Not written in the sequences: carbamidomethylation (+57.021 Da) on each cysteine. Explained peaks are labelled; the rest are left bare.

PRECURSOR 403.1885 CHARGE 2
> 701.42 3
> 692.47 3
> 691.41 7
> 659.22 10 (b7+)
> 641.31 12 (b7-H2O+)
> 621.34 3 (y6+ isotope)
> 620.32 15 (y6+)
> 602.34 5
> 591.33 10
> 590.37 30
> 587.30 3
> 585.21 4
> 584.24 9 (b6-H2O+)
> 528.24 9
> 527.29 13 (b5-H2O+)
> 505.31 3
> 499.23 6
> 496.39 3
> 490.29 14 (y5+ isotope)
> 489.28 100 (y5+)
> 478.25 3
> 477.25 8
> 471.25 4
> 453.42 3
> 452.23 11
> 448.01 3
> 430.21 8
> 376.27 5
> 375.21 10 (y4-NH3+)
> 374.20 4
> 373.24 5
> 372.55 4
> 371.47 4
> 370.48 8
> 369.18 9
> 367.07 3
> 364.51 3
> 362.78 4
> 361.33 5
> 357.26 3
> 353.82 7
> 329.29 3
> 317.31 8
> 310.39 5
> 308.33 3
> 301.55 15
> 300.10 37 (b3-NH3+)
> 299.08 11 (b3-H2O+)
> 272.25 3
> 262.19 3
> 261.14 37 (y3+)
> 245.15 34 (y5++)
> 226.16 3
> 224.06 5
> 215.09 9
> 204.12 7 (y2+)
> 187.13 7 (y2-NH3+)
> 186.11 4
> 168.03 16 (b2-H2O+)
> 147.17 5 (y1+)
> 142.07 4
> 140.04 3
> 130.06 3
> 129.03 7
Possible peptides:
  QGMPMGGK (confidence 99%)
Chemical formula: C32H56N10O10S2 | Calculated mass: 804.3622 Da | Precursor error: +0.3 ppm | From protein: Large ribosomal subunit protein uL5 (rplE, Q601K2) | Position in protein: 81-88 | Protein's organism: Mesomycoplasma hyopneumoniae | Measured neutral mass: 804.362 Da | Order taken from the database: Q1-G2, P4-M5

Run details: Organisms in this study: Mesomycoplasma hyopneumoniae 232 and Mycoplasma feriruminatoris. Recorded for this sample: strain: 232; material: cells; medium: Hayflick medium without glucose with 0.5% sodium pyruvate; time: 48 h growth. Proteins were subjected to digestion with trypsin. These are CID spectra acquired on LTQ Orbitrap Velos. Expect fragment mass errors of up to 0.5 m/z.